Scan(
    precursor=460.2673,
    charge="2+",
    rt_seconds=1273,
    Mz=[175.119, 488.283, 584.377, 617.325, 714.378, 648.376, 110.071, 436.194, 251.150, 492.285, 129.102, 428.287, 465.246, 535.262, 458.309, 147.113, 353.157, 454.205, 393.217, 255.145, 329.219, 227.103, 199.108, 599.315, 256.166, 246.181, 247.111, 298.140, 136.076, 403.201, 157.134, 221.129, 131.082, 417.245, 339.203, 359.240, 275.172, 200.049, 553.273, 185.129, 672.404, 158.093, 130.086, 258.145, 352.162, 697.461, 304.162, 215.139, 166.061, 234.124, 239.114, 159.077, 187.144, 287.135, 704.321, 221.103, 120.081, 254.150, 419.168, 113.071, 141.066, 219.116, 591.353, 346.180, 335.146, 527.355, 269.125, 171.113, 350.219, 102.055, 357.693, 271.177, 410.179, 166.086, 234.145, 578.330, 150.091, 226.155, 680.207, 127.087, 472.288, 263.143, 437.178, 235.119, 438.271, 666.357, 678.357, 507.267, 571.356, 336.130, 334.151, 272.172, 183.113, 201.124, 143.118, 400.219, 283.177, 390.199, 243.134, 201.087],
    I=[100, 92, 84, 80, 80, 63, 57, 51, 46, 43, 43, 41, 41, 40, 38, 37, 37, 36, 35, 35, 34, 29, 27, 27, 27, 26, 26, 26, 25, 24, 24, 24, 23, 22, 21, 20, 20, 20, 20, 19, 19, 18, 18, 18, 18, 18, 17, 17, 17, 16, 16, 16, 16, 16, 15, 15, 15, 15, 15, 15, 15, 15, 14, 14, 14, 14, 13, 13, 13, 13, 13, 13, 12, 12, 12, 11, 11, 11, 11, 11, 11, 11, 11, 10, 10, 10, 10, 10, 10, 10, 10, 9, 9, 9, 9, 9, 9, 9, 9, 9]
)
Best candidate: GTLGVVM(+15.99)VK - 0.90
Mods: oxidation on M7 | Formula: C40H74N10O12S | Error: -0.9 ppm | Bonds covered: 7 of 8 | From protein: protein-glutamine gamma-glutamyltransferase (O3P69_015979, A0AAW0T978) | Residues: 115-123 | Species: Scylla paramamosain | Measured neutral mass: 918.520 Da
Ions assigned:
| m/z | ion |
|---|---|
| 129.102 | y1-H2O |
| 130.086 | y1-NH3 |
| 131.082 | a2 |
| 141.066 | b2-H2O |
| 147.113 | y1 |
| 159.077 | b2 |
| 246.181 | y2 |
| 254.150 | b3-H2O |
| 329.219 | y3-CH4SO |
| 393.217 | y3 |
| 428.287 | y4-CH4SO |
| 492.285 | y4 |
| 527.355 | y5-CH4SO |
| 584.377 | y6-CH4SO |
| 591.353 | y5 |
| 648.376 | y6 |
| 697.461 | y7-CH4SO |

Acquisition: The biological source of the sample is Scylla paramamosain. The digesting enzyme was trypsin. Tandem mass spectra were obtained on Orbitrap Fusion Lumos by means of HCD fragmentation.